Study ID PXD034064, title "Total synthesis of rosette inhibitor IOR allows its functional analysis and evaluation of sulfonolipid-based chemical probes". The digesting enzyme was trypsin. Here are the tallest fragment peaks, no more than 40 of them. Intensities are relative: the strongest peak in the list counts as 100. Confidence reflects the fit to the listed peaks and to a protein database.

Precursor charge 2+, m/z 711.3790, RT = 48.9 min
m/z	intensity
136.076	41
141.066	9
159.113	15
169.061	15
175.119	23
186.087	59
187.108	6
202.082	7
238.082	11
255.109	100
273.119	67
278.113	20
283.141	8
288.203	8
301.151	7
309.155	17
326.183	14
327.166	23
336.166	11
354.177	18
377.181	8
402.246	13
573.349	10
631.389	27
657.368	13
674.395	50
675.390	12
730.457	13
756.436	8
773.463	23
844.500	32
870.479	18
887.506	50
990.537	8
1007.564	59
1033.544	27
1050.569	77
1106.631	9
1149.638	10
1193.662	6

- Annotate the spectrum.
  y1 at 175.119, y2 at 288.203, y3 at 402.246, y4 at 573.349, y5 at 674.395, y6 at 773.463, y7 at 887.506, y8 at 1050.569, y9 at 1149.638, b2 at 186.087, b3 at 273.119, y5-NH3 at 657.368, y6-NH3 at 756.436, y7-NH3 at 870.479, y8-NH3 at 1033.544, b2-NH3 at 169.061, b3-H2O at 255.109, b4-H2O at 354.177, SV-CO internal at 159.113, SV internal at 187.108, NS internal at 202.082, YN internal at 278.113, NSV-H2O internal at 283.141, NSV internal at 301.151, VYN internal at 377.181, immonium Y at 136.076

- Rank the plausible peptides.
  ANSVYNVTK(carb)NIR
How sure: probable, 90%
Could also be: none close